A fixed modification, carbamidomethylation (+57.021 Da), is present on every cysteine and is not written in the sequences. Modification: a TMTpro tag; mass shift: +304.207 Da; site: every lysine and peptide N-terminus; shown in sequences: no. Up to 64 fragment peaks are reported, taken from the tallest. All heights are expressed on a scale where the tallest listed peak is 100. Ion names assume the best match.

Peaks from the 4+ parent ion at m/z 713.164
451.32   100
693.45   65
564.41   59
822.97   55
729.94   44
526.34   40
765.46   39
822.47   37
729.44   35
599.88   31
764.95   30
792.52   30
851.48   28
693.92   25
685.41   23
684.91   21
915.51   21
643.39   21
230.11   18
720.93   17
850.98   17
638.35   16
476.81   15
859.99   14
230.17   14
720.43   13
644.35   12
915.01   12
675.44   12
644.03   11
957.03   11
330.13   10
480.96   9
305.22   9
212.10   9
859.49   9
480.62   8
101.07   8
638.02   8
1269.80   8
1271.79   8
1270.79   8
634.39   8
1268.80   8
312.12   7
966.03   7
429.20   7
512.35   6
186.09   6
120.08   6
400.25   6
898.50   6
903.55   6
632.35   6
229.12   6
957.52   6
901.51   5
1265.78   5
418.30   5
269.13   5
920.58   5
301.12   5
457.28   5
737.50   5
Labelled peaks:
  451.32 y1
  693.45 y3
  564.41 y2
  822.97 b10²⁺ M+1
  729.94 b8²⁺ M+1
  526.34 b4²⁺
  765.46 b9²⁺ M+1
  822.47 b10²⁺
  729.44 b8²⁺
  599.88 b5²⁺
  764.95 b9²⁺
  792.52 y4
  851.48 b11²⁺ M+1
  693.92 b7²⁺
  685.41 b7-H2O²⁺ M+1
  684.91 b7-H2O²⁺
  915.51 b12²⁺ M+1
  643.39 b6²⁺
  230.11 internal QT
  720.93 b8-H2O²⁺ M+1
  850.98 b11²⁺
  476.81 b3²⁺
  720.43 b8-H2O²⁺
  915.01 b12²⁺
  675.44 y3-H2O
  957.03 b13-NH3²⁺
  305.22 cleaved tag
  212.10 internal QT-H2O
  101.07 immonium Q
  634.39 b6-H2O²⁺
  186.09 internal GQ
  120.08 immonium F
  903.55 y5-NH3
  229.12 internal VE
  920.58 y5
  301.12 internal DGQ
First choice: KSQVFSTAADGQTQVEIK
Estimated probability: 99%
Explained intensity: 80%
Backbone bonds with an ion: 15 of 17
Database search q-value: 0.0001
Species: Mus musculus
Neutral mass: 2848.627 Da
Order not fixed by the main ion series: K1-Q3

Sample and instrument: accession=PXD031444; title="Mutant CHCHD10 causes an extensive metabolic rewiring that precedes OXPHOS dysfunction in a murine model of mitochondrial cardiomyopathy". Organism of origin: Mus musculus. Experimental condition: material: heart. The protease used was trypsin. MS2 spectra: HCD, acquired on Orbitrap Fusion Lumos.